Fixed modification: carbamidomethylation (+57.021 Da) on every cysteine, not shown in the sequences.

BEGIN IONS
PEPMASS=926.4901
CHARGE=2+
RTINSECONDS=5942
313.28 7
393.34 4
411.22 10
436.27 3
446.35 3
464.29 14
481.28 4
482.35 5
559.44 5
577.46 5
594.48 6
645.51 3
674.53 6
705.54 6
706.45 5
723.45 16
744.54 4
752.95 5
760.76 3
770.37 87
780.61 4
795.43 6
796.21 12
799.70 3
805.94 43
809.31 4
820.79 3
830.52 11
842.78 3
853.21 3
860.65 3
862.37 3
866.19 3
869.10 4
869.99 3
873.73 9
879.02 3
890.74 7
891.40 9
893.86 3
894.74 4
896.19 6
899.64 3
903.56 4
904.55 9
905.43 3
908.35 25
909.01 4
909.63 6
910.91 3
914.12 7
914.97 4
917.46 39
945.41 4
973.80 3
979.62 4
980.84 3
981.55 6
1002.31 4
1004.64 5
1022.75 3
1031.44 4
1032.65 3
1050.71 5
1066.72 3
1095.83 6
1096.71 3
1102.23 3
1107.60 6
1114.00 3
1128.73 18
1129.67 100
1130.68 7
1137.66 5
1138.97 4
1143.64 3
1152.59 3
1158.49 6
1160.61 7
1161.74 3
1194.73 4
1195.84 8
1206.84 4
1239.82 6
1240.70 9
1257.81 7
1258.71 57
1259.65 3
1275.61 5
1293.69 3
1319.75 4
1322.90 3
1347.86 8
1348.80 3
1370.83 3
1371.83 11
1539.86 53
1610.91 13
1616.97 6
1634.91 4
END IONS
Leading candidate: QIAPAIEPSN[Deamidated]GVDIIDAK
ID confidence: probable, 95%
Mods: deamidation on N10 | Elemental formula: C81H134N20O29 | Calculated mass: 1850.9626 Da | Protein match: Dihydroorotase (pyrC, P65905) | Species: Staphylococcus aureus
Peak assignments: y11 = 1129.67, y15²⁺ = 770.37, y12 = 1258.71, y15 = 1539.86, y16²⁺ = 805.94, parent-H2O²⁺ = 917.46, b7 = 723.45, b5-NH3 = 464.29, y16 = 1610.91, y8 = 830.52, y13 = 1371.83, y12-H2O = 1240.70, b3 = 313.28, b12-H2O = 1160.61, y11 M+1 = 1130.68, b7-H2O = 705.54, b16-H2O = 1616.97, y6 = 674.53, b6 = 594.48, y5 = 559.44, b6-NH3 = 577.46, b13-H2O = 1275.61, b10-H2O = 1004.64, b4-NH3 = 393.34, b16 = 1634.91, b5 = 481.28, b13 = 1293.69, y4 = 446.35, y12 M+1 = 1259.65

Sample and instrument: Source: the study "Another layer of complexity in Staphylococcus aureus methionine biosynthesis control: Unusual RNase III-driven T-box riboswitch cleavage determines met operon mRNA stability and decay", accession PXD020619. Biological source: Staphylococcus aureus subsp. aureus str. Newman. The enzyme used for digestion was trypsin. Spectra were acquired by CID fragmentation. MS2 resolution: low (0.5 m/z tolerance).